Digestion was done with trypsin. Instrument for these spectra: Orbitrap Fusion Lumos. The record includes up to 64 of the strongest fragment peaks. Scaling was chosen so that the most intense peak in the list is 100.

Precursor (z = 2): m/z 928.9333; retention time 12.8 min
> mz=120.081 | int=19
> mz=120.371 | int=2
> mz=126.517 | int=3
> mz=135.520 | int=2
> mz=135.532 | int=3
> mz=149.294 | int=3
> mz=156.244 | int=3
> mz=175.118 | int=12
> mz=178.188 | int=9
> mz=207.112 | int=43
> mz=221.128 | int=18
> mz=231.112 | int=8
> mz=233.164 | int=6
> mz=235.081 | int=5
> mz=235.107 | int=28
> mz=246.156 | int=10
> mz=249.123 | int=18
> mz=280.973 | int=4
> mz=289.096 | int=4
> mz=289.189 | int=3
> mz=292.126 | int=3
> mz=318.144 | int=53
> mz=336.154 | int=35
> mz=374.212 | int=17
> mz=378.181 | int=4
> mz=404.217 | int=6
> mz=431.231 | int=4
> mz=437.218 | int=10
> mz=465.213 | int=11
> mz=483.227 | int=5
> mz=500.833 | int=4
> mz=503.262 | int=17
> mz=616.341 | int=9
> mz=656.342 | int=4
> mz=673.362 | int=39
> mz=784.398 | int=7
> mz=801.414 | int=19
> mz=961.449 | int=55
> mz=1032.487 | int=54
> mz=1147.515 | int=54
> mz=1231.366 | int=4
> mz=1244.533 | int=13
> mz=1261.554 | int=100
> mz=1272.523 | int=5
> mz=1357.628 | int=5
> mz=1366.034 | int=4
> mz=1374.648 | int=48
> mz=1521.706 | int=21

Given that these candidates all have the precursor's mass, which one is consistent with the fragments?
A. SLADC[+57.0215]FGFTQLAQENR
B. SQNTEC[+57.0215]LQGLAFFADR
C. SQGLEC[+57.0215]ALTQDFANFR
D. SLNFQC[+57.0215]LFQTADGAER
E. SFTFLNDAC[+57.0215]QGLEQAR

E = SFTFLNDAC[+57.0215]QGLEQAR. Match counts for b and y ions: 1 for A, 1 for B, 1 for C, 1 for D and 16 for E.

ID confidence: 99%
Peak identities:
m/z 1261.554: y11
m/z 961.449: y8
m/z 1032.487: y9
m/z 1147.515: y10
m/z 318.144: b3-H2O
m/z 1374.648: y12
m/z 207.112: a2
m/z 673.362: y6
m/z 336.154: b3
m/z 235.107: b2
m/z 1521.706: y13
m/z 801.414: y7
m/z 120.081: immonium F
m/z 221.128: int(FT-CO)
m/z 249.123: int(FT)
m/z 503.262: y4
m/z 374.212: y3
m/z 1244.533: y11-NH3
m/z 175.118: y1
m/z 465.213: b4-H2O
m/z 246.156: y2
m/z 616.341: y5
m/z 231.112: int(FT-H2O)
m/z 784.398: y7-NH3
m/z 483.227: b4
m/z 1357.628: y12-NH3
m/z 656.342: y6-NH3
m/z 289.096: int(C[+57.0215]Q)